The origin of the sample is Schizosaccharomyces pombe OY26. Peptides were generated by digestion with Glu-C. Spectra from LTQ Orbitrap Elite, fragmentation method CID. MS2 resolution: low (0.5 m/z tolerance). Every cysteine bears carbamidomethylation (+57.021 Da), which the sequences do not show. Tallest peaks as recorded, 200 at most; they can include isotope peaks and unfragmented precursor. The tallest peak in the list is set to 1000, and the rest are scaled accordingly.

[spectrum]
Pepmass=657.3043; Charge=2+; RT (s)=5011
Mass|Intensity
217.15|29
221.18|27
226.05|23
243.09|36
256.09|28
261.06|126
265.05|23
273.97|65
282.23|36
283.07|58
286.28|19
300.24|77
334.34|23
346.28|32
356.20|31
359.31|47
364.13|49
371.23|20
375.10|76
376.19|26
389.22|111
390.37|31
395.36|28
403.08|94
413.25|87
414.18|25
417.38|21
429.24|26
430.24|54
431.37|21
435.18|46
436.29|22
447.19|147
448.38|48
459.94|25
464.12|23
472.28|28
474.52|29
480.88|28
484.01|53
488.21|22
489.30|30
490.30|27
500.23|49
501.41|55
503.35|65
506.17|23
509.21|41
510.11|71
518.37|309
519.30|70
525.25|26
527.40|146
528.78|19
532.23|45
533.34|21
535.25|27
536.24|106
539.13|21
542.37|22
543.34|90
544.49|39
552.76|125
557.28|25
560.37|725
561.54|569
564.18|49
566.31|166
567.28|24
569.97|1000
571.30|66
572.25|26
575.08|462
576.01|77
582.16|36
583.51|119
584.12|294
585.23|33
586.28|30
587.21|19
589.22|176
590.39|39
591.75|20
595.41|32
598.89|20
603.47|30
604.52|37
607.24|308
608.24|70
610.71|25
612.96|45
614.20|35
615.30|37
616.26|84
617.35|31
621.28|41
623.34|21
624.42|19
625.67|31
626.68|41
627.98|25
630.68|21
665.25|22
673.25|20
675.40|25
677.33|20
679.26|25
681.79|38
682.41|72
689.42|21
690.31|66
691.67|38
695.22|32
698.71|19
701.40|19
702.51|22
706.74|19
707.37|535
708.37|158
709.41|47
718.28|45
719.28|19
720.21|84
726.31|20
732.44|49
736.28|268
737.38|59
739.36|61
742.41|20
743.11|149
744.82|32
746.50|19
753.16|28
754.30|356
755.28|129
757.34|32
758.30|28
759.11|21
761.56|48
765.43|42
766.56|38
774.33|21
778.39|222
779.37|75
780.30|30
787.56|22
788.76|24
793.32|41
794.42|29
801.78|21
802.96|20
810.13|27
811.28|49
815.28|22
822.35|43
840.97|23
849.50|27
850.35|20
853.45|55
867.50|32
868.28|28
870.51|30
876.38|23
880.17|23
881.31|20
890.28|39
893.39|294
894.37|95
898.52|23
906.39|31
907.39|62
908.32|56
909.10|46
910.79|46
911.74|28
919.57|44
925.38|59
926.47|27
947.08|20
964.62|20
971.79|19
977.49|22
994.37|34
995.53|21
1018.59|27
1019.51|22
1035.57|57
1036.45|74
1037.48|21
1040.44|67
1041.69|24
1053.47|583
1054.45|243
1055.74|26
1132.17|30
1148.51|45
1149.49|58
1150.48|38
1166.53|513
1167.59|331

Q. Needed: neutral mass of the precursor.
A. By the relation M = (m/z − 1.00728) × 2, M is 1312.594 Da.

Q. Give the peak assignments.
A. [(261.06, "y2 +IE"), (389.22, "y3 +K"), (503.35, "y4 +N"), (560.37, "y5 +G"), (707.37, "y6 +F"), (778.39, "y7 +A"), (893.39, "y8 +D"), (447.19, "y8 2+"), (536.24, "b5"), (607.24, "b6 +A"), (754.30, "b7 +F"), (811.28, "b8 +G"), (925.38, "b9 +N"), (1053.47, "b10 +K"), (527.40, "b10 2+"), (1166.53, "b11 +I"), (543.34, "y5-NH3"), (256.09, "b3-H2O"), (403.08, "b4-H2O"), (589.22, "b6-H2O"), (736.28, "b7-H2O"), (793.32, "b8-H2O"), (907.39, "b9-H2O"), (1036.45, "b10-NH3"), (1148.51, "b11-H2O"), (1149.49, "b11-NH3"), (390.37, "y3 isotope"), (544.49, "y5-NH3 isotope"), (590.39, "b6-H2O isotope"), (608.24, "b6 isotope"), (708.37, "y6 isotope"), (737.38, "b7-H2O isotope"), (755.28, "b7 isotope"), (779.37, "y7 isotope"), (894.37, "y8 isotope"), (926.47, "b9 isotope"), (1037.48, "b10-NH3 isotope"), (1054.45, "b10 isotope"), (1150.48, "b11-NH3 isotope"), (1167.59, "b11 isotope")]

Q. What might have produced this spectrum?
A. GDTFDAFGNKIE - 0.99